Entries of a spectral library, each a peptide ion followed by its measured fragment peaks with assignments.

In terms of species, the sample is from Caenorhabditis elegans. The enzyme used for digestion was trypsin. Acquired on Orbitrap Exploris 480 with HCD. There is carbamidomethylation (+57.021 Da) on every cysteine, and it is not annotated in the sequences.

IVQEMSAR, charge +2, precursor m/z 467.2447
[721.326,1000] (y6)
[185.164,582] (a2)
[707.339,461]
[201.122,379]
[129.101,334]
[606.289,289]
[183.111,275]
[593.263,271] (y5)
[175.118,265] (y1)
[352.161,228] (y6-H2O^2)
[464.227,206] (y4)
[487.295,206]
[147.112,190]
[820.396,188] (y7)
[374.213,178]
[409.226,176]
[189.086,163]
[704.300,155] (y6-NH3)
[200.138,155]
[333.186,154] (y3)
[717.376,124]
[260.195,122]
[550.807,119]
[213.158,113] (b2)
[616.343,107]
[226.118,107]
[136.075,102]
[228.134,102]
[559.314,98]
[549.277,95]
[831.417,91]
[130.086,83]
[204.132,80]
[246.155,72] (y2)
[354.173,71]
[211.106,70]
[449.219,66]
[158.092,63] (y1-NH3)
[601.332,62]
[458.724,61] (p-NH3^2)
[705.318,61]
[199.072,60]
[312.152,59]
[643.353,59]
[448.147,58]
[708.359,58]
[240.132,56]
[203.102,55]
[161.091,54]
[213.084,51]
[382.707,50]
[171.076,48]
[129.065,47]
[321.198,45]
Confidence: 99%

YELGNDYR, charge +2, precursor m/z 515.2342
[658.385,1000]
[506.754,741]
[136.075,655] (imm Y)
[659.378,519]
[546.285,505]
[737.352,433] (y6)
[771.469,398]
[732.383,373]
[259.091,355]
[231.096,353]
[265.117,348] (a2)
[175.118,335] (y1)
[157.133,335]
[173.091,333]
[417.243,286]
[129.102,284]
[757.362,283]
[369.223,262]
[293.113,250] (b2)
[147.112,246]
[788.406,234]
[587.347,227]
[354.166,224]
[241.081,207]
[624.264,204] (y5)
[482.303,195]
[218.148,193]
[338.181,188] (y2)
[866.412,187] (y7)
[570.329,173]
[185.128,158]
[145.097,157]
[120.080,153]
[661.345,152]
[355.122,146]
[326.171,144]
[459.290,144]
[213.086,132]
[597.334,127]
[917.461,125]
[845.459,123]
[201.123,122]
[195.075,117]
[856.427,116]
[226.081,116]
[331.232,115]
[902.452,113]
[442.262,110]
[328.161,108]
[130.086,106]
[641.356,103]
[200.103,97]
[405.176,94]
[528.276,92]
[441.245,90]
[304.160,87]
[338.097,86]
[171.112,84]
[141.065,84]
[198.086,79]
[425.201,78]
[731.396,75]
[187.070,74]
[173.128,74]
Confidence: 95%

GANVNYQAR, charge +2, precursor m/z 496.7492
[651.317,1000] (y5)
[175.118,618] (y1)
[201.122,543]
[488.234,453] (p-NH3^2)
[765.353,435]
[537.276,388] (y4)
[243.108,366] (b3)
[382.212,358]
[750.382,347] (y6)
[701.354,339]
[262.149,335]
[186.123,316]
[637.295,301]
[229.117,270]
[524.207,212]
[129.065,208] (b2)
[120.080,199]
[191.116,194]
[894.390,178]
[573.299,173]
[136.075,172] (imm Y)
[560.236,168]
[607.318,165]
[773.353,156]
[719.300,154]
[374.163,153]
[377.179,146] (int(VNY))
[559.234,145]
[830.390,145]
[818.372,141] (b8)
[790.369,141]
[487.741,138] (p-H2O^2)
[864.429,135] (y7)
[460.213,126]
[158.091,122] (y1-NH3)
[357.176,119]
[129.102,115]
[748.328,114]
[572.242,113]
[421.253,104]
[246.154,104] (y2)
[394.170,101]
[214.117,99]
[659.309,99]
[479.222,98]
[760.368,97]
[314.181,97] (a4)
[342.175,97] (b4)
[684.328,96]
[342.667,96]
[173.127,90]
[422.177,89]
[772.348,85]
[774.347,80]
[871.399,74]
[333.155,72]
[219.113,72]
[865.422,71]
[186.086,68]
[257.160,68]
[661.303,66]
[746.389,66]
[702.339,66]
[406.695,63]
Confidence: 99%

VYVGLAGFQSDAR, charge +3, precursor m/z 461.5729
[120.080,1000] (imm F)
[246.155,542] (y2)
[136.075,419] (imm Y)
[448.213,405] (y4)
[235.143,402] (a2)
[576.269,290] (y5)
[348.691,190]
[559.242,174] (y5-NH3)
[780.362,168] (y7)
[232.139,165]
[263.138,147] (b2)
[366.176,117]
[177.101,108]
[143.117,107] (int(GL-CO))
[406.205,105]
[175.117,100] (y1)
[279.634,91] (y5-H2O^2)
[453.741,89]
[120.091,87]
[559.332,78]
[851.395,73] (y8)
[320.161,73] (int(YVG))
[361.182,72] (y3)
[314.682,66]
[661.364,62]
[276.132,57] (int(FQ))
[723.350,56] (y6)
[344.153,56] (y3-NH3)
[237.132,56]
[516.285,55]
[202.084,53]
[558.259,52] (y5-H2O)
[592.304,52]
[224.240,51]
[270.180,50] (int(VGL))
[628.351,50]
[1198.999,50]
[453.511,49]
[473.749,49]
[449.205,48]
[171.112,46] (int(GL))
[271.653,46]
[174.086,45]
[459.257,45]
[141.667,42]
[147.113,42]
Confidence: 99%